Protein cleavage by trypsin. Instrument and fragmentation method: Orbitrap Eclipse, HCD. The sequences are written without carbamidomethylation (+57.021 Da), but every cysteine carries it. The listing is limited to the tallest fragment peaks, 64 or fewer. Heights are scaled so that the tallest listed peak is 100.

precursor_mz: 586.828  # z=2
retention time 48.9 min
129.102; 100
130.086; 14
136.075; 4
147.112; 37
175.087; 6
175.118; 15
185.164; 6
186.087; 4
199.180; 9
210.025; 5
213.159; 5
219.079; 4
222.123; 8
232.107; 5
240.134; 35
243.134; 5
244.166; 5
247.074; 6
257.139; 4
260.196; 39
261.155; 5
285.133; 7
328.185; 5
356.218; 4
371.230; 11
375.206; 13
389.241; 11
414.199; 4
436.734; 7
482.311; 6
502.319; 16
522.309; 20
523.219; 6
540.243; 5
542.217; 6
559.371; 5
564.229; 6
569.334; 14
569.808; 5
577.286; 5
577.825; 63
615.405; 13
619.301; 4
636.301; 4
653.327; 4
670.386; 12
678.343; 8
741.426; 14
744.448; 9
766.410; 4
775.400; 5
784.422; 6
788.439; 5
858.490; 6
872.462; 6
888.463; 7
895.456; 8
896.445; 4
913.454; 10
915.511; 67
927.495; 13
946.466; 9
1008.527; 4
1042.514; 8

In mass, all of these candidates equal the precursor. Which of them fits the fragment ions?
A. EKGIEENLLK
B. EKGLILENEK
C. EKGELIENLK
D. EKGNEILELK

(D)
The matched b and y ions number 6 for A, 4 for B, 7 for C and 11 for D.

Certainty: 0.99
Labelled peaks: 129.102 (y1-H2O); 130.086 (y1-NH3); 147.112 (y1); 240.134 (b2-H2O); 243.134 (int EI); 260.196 (y2); 356.218 (int EIL); 371.230 (y3-H2O); 389.241 (y3); 414.199 (int GNEI); 502.319 (y4); 522.309 (y9²⁺); 540.243 (b5-H2O); 577.825 (p-H2O²⁺); 615.405 (y5); 653.327 (b6-H2O); 744.448 (y6); 766.410 (b7-H2O); 784.422 (b7); 858.490 (y7); 895.456 (b8-H2O); 913.454 (b8); 915.511 (y8); 1008.527 (b9-H2O)